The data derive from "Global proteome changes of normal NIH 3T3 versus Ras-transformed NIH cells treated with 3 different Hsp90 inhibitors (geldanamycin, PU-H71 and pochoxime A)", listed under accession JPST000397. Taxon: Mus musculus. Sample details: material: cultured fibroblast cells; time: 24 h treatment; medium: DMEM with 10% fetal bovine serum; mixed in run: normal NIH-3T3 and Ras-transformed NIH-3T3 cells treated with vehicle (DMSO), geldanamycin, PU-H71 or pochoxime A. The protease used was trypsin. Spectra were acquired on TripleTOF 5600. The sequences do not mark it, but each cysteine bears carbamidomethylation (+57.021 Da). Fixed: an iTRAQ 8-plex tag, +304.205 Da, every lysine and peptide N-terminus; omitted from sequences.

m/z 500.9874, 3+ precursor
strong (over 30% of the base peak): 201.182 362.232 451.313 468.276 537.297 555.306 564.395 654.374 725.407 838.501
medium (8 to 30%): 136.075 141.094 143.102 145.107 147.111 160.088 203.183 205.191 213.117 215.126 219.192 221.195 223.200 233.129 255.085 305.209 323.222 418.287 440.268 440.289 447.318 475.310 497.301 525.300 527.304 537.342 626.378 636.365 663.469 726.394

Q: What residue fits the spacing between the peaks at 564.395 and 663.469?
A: The two peaks differ by 99.074; this matches valine (V), residue mass 99.068.

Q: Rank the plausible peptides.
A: YSVALVLK
ID confidence: 0.99

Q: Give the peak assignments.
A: 136.075 Imm-Y; 305.209 intact tag; 440.289 a1; 451.313 y1; 468.276 b1; 527.304 a2; 537.297 b2-H2O; 555.306 b2; 564.395 y2; 626.378 a3; 636.365 b3-H2O; 654.374 b3; 663.469 y3; 725.407 b4; 838.501 b5

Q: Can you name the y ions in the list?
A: y1, y2 and y3.

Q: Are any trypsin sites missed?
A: No.